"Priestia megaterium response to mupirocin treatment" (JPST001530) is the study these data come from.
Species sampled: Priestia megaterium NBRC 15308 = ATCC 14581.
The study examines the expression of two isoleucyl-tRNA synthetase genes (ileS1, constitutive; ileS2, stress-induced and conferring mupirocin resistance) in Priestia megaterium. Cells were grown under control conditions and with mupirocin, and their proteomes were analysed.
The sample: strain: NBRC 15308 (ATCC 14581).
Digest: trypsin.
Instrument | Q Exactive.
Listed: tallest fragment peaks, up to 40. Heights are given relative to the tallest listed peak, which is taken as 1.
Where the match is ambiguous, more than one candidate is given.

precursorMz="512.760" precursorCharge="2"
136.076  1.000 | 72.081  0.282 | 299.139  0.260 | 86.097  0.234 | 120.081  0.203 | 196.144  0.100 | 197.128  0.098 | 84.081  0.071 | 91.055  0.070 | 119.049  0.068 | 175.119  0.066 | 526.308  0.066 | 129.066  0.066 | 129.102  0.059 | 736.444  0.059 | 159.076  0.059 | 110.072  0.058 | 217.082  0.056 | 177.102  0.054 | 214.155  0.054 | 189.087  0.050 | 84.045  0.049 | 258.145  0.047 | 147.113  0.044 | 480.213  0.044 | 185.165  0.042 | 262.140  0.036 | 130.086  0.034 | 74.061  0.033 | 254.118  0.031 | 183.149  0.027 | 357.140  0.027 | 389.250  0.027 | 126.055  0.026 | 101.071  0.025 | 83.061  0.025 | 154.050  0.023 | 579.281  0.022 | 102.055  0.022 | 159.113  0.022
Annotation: 147.113: y1 +K; 262.140: y2 +D; 480.213: y4 +SM; 579.281: y5 +V; 129.102: y1-H2O; 130.086: y1-NH3; 101.071: a1; 214.155: a2; 72.081: imm. V; 84.045: imm. Q-NH3; 84.081: imm. K-NH3; 86.097: imm. L/I; 120.081: imm. F
Best match: QIGFVSMDK (99%)
Intensity explained: 32%; Cleavages seen: 4 of 8